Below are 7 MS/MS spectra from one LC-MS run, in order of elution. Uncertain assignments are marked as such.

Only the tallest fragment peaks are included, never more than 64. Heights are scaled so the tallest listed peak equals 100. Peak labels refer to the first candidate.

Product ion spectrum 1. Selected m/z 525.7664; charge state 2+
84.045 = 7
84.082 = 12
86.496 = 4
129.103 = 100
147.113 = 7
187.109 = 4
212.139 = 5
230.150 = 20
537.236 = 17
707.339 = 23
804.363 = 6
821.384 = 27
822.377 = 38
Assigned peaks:
84.082,imm. K-NH3
129.103,y1-H2O
147.113,y1
212.139,b2-H2O
230.150,b2
537.236,y4
707.339,y6
804.363,y7-NH3
821.384,y7
Putative IDs:
#1 TKNGITC(cam)Q(deam)K	0.95
Intensity explained: 80%
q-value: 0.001
Species: Homo sapiens
Measured neutral mass: 1049.518 Da
Order not shown by the fragments: T1-K2, G4-I5, T6-Q8

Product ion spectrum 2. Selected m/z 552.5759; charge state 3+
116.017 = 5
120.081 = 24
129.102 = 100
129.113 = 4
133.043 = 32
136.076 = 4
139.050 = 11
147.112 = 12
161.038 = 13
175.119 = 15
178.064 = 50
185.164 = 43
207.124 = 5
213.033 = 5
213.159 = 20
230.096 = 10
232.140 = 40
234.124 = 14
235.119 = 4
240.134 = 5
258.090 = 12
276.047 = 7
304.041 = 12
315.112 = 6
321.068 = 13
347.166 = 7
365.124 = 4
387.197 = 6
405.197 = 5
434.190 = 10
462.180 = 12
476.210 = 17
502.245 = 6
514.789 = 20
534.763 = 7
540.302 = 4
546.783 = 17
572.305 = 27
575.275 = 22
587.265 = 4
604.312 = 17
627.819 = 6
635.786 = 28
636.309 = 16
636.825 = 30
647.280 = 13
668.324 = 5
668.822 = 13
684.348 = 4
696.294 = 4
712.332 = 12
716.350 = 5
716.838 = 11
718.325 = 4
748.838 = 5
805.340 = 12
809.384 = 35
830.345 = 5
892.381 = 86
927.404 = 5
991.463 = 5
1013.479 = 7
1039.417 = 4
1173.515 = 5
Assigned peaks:
129.113,imm. R
133.043,a1
175.119,y1
321.068,b2
502.245,y4-CH4SO
514.789,y9-CH4SO^2
546.783,y9^2
604.312,y10^2
668.324,y11^2
Putative IDs:
#1 C(cam)C(cam)QDGVTRLPM(ox)M(ox)R	0.35
Measured neutral mass: 1654.706 Da

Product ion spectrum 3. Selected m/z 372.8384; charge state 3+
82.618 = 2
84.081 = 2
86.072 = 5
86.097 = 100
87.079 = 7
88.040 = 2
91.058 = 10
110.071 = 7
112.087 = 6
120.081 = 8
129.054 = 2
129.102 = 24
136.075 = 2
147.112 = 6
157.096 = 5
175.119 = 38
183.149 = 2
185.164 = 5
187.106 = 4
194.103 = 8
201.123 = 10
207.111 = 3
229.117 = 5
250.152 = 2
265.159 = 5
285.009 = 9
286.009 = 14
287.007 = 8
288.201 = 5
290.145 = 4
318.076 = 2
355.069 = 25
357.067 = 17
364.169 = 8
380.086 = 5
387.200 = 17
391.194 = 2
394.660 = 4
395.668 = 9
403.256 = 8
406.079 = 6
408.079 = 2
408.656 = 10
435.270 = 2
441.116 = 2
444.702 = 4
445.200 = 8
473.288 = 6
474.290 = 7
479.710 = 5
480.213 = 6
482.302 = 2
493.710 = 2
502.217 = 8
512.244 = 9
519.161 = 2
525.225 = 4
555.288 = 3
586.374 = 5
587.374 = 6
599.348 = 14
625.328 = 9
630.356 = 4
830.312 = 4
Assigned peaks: no assignments
Putative IDs: unidentified
Measured neutral mass: 1115.493 Da

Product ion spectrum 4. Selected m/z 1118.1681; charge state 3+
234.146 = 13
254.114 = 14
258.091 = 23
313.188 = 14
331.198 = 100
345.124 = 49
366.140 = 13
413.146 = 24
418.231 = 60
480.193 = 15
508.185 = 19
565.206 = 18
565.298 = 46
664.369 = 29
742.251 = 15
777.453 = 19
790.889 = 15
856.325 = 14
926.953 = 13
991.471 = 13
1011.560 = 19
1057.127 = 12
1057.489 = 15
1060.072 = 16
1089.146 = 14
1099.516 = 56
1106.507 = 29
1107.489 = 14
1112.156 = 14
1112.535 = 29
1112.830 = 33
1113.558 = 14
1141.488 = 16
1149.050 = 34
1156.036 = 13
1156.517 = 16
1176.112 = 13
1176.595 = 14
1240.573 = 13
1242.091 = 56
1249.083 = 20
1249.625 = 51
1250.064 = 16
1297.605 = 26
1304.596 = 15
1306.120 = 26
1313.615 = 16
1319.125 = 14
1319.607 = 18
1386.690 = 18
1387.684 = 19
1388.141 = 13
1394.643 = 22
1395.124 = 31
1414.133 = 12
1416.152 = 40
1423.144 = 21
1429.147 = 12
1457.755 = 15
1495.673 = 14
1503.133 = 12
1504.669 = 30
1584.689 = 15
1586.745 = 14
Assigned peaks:
234.146,y2
258.091,internal-PC(cam)
313.188,y3-H2O
331.198,y3
345.124,b3
418.231,y4
480.193,a4
508.185,b4
565.206,b5
565.298,y5
664.369,y6
777.453,y7
856.325,b7
926.953,y16^2
991.471,y17^2
1011.560,y9
1106.507,y19^2
1112.156,precursor-H2O^3
1141.488,b9
1156.036,y20^2
1240.573,y21-NH3^2
1249.083,y21^2
1304.596,y22-NH3^2
1386.690,y12
1387.684,y12 iso1
1394.643,y23^2
1414.133,y24-H2O^2
1423.144,y24^2
1457.755,y13
1495.673,y25-H2O^2
1503.133,b25-NH3^2
1504.669,y25^2
1584.689,y26^2
Putative IDs:
#1 SPC(cam)YGYQWVSE(me)EHEEAHHTAYLVFSPSK	0.65
#2 SPC(cam)YGYQWVSEE(me)HEEAHHTAYLVFSPSK	0.15
The doubt is over which residue is modified.
Measured neutral mass: 3351.482 Da

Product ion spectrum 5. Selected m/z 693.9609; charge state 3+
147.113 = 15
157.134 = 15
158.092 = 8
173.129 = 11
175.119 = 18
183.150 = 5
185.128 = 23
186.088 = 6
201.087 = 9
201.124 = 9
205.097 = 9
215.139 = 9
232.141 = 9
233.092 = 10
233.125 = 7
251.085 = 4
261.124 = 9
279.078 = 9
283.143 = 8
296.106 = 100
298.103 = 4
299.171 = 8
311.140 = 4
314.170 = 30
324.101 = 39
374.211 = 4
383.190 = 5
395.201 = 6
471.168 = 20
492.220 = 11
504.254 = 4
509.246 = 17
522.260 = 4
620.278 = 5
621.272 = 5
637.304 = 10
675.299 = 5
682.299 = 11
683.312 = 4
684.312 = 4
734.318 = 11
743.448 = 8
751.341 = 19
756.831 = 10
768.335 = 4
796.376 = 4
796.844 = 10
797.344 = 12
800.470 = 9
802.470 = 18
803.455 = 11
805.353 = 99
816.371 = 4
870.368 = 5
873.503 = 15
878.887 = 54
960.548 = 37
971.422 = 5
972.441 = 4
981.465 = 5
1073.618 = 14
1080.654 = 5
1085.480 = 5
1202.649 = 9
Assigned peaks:
158.092,y1-NH3
175.119,y1
232.141,y2
261.124,internal-PY
283.143,internal-YF-CO
296.106,a2
311.140,internal-YF
324.101,b2
395.201,y3
471.168,b3
492.220,y4-NH3
509.246,y4
620.278,y5-NH3
637.304,y5
675.299,y11^2
734.318,y6-NH3
751.341,y6
756.831,y12^2
796.844,y13-NH3^2
797.344,y13-NH3^2 iso1
805.353,y13^2
870.368,y14-NH3^2
878.887,y14^2
971.422,y8
1085.480,y9
Putative IDs:
#1 C(cam)YFPYLENGYNQNYGR with a sodium ion in place of a proton (+21.982 Da) (unlocalised)	0.90
Measured neutral mass: 2078.861 Da

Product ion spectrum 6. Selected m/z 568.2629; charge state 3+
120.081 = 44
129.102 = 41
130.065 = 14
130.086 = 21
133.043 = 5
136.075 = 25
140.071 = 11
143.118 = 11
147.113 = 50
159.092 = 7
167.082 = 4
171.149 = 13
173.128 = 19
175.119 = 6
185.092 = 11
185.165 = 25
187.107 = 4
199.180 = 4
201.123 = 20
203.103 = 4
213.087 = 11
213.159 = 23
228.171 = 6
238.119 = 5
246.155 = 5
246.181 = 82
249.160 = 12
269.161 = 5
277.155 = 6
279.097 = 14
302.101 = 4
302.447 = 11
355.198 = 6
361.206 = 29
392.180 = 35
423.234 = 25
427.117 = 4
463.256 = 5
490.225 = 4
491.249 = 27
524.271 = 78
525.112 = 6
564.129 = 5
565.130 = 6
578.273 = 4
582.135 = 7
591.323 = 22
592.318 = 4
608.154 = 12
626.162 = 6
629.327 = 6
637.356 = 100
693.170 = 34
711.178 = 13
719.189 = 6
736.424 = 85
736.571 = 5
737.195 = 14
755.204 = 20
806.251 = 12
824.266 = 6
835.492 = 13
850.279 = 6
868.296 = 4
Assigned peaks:
129.102,y1-H2O
130.086,y1-NH3
136.075,imm. Y
147.113,y1
185.165,internal-LV-CO
203.103,a2
213.087,b2-H2O
213.159,internal-LV
228.171,y2-H2O
246.181,y2
249.160,internal-LY-CO
277.155,internal-LY
279.097,internal-YD
361.206,y3
392.180,internal-LYD
491.249,internal-VLYD
524.271,y4
608.154,b6-H2O
626.162,b6
637.356,y5
736.424,y6
737.195,b7-H2O
755.204,b7
835.492,y7
850.279,b8-H2O
868.296,b8
Putative IDs:
#1 ETAVDGELVVLYDVK + an iron(III) ion in place of three protons (+52.911 Da) (site open)	0.90
Species: Homo sapiens
Measured neutral mass: 1701.767 Da

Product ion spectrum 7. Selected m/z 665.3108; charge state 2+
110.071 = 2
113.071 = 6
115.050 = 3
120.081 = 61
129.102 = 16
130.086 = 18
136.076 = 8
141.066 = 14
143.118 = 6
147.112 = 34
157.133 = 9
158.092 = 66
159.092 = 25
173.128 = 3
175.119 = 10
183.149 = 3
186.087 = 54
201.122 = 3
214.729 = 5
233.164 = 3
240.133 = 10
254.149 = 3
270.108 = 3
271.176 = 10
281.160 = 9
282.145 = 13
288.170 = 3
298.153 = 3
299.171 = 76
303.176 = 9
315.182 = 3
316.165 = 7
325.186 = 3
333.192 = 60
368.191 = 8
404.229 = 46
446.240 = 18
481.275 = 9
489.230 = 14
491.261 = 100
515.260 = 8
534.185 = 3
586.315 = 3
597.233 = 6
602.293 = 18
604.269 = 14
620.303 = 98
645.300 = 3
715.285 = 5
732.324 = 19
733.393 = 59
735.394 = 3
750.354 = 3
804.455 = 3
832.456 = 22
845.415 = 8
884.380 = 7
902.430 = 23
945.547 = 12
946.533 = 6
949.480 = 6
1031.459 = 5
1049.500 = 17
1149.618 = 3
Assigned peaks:
120.081,imm. F
129.102,y1-H2O
130.086,y1-NH3
147.112,y1
158.092,a2
159.092,imm. W
186.087,b2
271.176,a3
281.160,b3-H2O
282.145,b3-NH3
299.171,b3
315.182,y2-H2O
316.165,y2-NH3
333.192,y2
404.229,y3
446.240,b4
491.261,y4
597.233,b5
602.293,y5-H2O
620.303,y5
733.393,y6
884.380,y7
Putative IDs:
#1 NALFC(triox)LESAWK	0.90
Intensity explained: 73%
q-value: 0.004
Species: Homo sapiens
Measured neutral mass: 1328.607 Da
Order not shown by the fragments: N1-A2

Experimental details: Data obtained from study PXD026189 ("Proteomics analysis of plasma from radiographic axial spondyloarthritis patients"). organism=Homo sapiens. Sample conditions: material: depleted plasma; time: baseline; treatment: none (pre-treatment); clinical group: axial spondyloarthritis, responder. The peptides come from proteins digested with trypsin. MS instrument: Q Exactive HF.